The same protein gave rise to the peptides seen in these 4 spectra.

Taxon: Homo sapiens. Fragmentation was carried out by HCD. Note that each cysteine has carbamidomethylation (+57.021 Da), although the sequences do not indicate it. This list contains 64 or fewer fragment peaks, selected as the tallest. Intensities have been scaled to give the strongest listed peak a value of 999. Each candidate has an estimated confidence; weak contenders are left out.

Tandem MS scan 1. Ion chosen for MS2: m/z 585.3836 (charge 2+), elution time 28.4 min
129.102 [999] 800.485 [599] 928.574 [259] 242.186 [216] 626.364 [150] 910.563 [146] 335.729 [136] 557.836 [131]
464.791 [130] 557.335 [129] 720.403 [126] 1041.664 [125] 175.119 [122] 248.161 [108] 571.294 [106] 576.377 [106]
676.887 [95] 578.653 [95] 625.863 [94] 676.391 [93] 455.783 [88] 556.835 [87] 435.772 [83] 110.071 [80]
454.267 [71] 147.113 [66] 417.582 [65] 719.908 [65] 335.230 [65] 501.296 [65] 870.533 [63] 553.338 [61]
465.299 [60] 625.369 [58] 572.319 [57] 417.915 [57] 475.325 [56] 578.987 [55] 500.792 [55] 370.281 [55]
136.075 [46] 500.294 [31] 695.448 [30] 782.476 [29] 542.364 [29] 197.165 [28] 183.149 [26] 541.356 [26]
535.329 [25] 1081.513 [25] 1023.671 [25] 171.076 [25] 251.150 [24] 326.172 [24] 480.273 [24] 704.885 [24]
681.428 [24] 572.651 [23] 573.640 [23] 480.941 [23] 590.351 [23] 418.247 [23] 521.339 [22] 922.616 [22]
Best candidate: KLKPLDKVTK
Match probability: 99%
Fragment assignments: 129.102: y1-H2O, 147.113: y1, 242.186: b2, 248.161: y2, 326.172: int(PLD), 370.281: b3, 454.267: int(KPLD), 455.783: y8-H2O(2+), 464.791: y8(2+), 475.325: y4, 521.339: y9(2+), 553.338: int(PLDKV), 576.377: p-H2O(2+), 590.351: y5, 695.448: b6, 782.476: y7-H2O, 800.485: y7, 910.563: y8-H2O, 922.616: b8, 928.574: y8, 1023.671: b9, 1041.664: y9

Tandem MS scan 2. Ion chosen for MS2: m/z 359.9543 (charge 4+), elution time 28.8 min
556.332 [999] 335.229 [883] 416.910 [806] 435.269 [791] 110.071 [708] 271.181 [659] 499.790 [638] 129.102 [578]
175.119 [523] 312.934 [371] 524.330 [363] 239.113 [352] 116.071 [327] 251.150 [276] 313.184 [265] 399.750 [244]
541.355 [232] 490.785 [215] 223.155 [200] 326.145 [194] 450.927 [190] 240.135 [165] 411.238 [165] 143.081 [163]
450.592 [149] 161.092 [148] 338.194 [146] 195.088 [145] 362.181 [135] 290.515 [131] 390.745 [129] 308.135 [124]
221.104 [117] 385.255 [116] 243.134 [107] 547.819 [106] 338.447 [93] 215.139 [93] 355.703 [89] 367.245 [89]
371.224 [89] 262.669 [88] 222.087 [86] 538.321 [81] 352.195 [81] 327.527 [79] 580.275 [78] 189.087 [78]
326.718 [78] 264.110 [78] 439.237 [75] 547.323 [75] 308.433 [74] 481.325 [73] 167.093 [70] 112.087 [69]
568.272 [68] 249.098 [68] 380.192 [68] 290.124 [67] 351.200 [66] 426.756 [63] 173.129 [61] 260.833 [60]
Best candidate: STHLEAEKPLRR
Match probability: 99%
Fragment assignments: 110.071: H immonium, 112.087: R-NH3 immonium, 161.092: a2, 175.119: y1, 189.087: b2, 215.139: int(LE-CO), 221.104: int(TH-H2O), 223.155: int(HL-CO), 239.113: int(TH), 243.134: int(LE), 251.150: int(HL), 262.669: y4-NH3(2+), 271.181: y4(2+), 290.515: y7(3+), 308.135: b3-H2O, 312.934: y10(4+), 313.184: y10(4+) 13C, 326.145: b3, 326.718: y5-NH3(2+), 335.229: y5(2+), 338.194: y11(4+), 338.447: y11(4+) 13C, 352.195: int(THL), 362.181: int(HLE-H2O), 367.245: int(PLR), 371.224: y9(3+), 380.192: int(HLE), 390.745: y6-H2O(2+), 399.750: y6(2+), 416.910: y10(3+), 426.756: y7-NH3(2+), 435.269: y7(2+), 450.592: y11(3+), 450.927: y11(3+) 13C, 490.785: y8-H2O(2+), 499.790: y8(2+), 524.330: y4-NH3, 541.355: y4, 547.323: y9-H2O(2+), 547.819: y9-NH3(2+), 556.332: y9(2+), 568.272: b5

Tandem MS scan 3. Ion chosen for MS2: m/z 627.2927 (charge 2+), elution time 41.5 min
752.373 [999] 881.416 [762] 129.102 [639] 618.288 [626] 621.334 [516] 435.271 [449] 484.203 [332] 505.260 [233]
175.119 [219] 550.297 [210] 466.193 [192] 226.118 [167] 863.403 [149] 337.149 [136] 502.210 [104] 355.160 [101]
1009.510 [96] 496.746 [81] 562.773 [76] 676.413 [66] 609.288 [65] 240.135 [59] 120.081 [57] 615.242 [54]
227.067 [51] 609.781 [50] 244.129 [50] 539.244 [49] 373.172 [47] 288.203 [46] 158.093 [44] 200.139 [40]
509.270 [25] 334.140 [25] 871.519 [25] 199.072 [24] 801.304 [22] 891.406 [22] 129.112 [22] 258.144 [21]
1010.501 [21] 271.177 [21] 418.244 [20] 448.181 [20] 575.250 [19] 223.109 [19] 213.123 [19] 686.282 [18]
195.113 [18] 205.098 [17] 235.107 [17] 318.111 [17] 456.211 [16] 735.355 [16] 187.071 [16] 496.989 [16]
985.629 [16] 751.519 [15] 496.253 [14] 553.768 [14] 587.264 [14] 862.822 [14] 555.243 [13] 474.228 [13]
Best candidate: EDKEMADFLR
Match probability: 99%
Fragment assignments: 120.081: F immonium, 129.112: R immonium, 158.093: y1-NH3, 175.119: y1, 187.071: int(AD), 227.067: b2-H2O, 240.135: int(KE-H2O), 244.129: int(DK), 258.144: int(KE), 271.177: y2-NH3, 288.203: y2, 318.111: int(MAD), 334.140: int(ADF), 355.160: b3-H2O, 373.172: b3, 418.244: y3-NH3, 435.271: y3, 484.203: b4-H2O, 496.253: y8-H2O(2+), 496.746: y8-NH3(2+), 502.210: b4, 505.260: y8(2+), 550.297: y4, 553.768: y9-H2O(2+), 562.773: y9(2+), 615.242: b5-H2O, 618.288: p-H2O(2+), 621.334: y5, 686.282: b6-H2O, 735.355: y6-NH3, 752.373: y6, 801.304: b7-H2O, 863.403: y7-H2O, 881.416: y7, 1009.510: y8

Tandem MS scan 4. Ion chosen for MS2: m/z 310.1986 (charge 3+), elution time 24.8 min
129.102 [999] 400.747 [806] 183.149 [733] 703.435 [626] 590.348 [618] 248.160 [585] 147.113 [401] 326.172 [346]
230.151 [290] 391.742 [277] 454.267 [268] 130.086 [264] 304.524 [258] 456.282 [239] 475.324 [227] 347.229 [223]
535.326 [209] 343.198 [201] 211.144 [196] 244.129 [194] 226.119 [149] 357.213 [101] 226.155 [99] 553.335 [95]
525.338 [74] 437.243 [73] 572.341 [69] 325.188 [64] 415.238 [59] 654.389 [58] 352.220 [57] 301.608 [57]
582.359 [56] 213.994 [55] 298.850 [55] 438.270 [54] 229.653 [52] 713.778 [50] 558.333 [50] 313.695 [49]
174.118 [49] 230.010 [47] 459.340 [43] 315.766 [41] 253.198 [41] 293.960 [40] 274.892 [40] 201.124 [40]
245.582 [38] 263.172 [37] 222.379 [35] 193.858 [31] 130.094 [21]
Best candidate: KPLDKVTK
Match probability: 99%
Fragment assignments: 129.102: y1-H2O, 130.086: y1-NH3, 147.113: y1, 174.118: y3(2+), 183.149: int(PL-CO), 201.124: int(VT), 211.144: int(PL), 226.155: b2, 229.653: y4-NH3(2+), 230.151: y2-H2O, 244.129: int(DK), 248.160: y2, 304.524: p-NH3(3+), 326.172: int(PLD), 343.198: int(DKV), 347.229: y3, 352.220: y6(2+), 357.213: int(LDK), 391.742: b7(2+), 400.747: y7(2+), 437.243: b4-NH3, 454.267: b4, 456.282: int(LDKV), 475.324: y4, 553.335: int(PLDKV), 572.341: y5-H2O, 582.359: b5, 590.348: y5, 703.435: y6

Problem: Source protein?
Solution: bMERB domain-containing protein 1 (BMERB1, Q96MC5).

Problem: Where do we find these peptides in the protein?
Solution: STHLEAEKPLRR (8-19), EDKEMADFLR (144-153), KLKPLDKVTK (155-164), KPLDKVTK (157-164).

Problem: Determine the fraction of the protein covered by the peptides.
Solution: 16% coverage, from 32 of 204 residues.